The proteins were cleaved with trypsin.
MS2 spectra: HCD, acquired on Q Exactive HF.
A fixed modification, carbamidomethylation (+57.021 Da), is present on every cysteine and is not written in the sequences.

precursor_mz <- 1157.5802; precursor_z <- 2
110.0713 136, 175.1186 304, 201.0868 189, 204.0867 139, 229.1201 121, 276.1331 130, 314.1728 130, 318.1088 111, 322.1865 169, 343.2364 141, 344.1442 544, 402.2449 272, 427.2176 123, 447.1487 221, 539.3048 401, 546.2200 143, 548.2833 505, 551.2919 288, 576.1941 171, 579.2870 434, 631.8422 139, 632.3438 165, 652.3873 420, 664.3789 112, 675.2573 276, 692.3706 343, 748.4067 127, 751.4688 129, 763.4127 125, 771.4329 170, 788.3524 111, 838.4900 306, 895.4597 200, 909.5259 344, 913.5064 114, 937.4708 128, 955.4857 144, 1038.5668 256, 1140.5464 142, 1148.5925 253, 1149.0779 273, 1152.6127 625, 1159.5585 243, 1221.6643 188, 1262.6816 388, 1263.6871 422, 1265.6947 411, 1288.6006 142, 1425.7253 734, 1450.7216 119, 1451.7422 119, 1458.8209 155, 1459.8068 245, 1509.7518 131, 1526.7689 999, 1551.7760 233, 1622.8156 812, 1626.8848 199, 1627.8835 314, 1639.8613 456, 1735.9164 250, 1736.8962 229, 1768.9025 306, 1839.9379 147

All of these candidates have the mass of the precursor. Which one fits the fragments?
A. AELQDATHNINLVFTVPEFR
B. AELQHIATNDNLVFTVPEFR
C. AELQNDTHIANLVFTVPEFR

Final answer: B, AELQHIATNDNLVFTVPEFR. Totals of matched b and y ions: 8 for A, 15 for B and 8 for C.

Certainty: fairly high
Peak assignments: 175.1186 = y1, 322.1865 = y2, 548.2833 = y4, 748.4067 = y6, 895.4597 = y7, 1221.6643 = y10, 1450.7216 = y12, 1551.7760 = y13, 1622.8156 = y14, 1735.9164 = y15, 201.0868 = b2, 314.1728 = b3, 579.2870 = b5, 692.3706 = b6, 763.4127 = b7, 551.2919 = a5, 664.3789 = a6, 1148.5925 = precursor-H2O++, 1149.0779 = precursor-NH3++, 427.2176 = int. TVPE, 110.0713 = imm H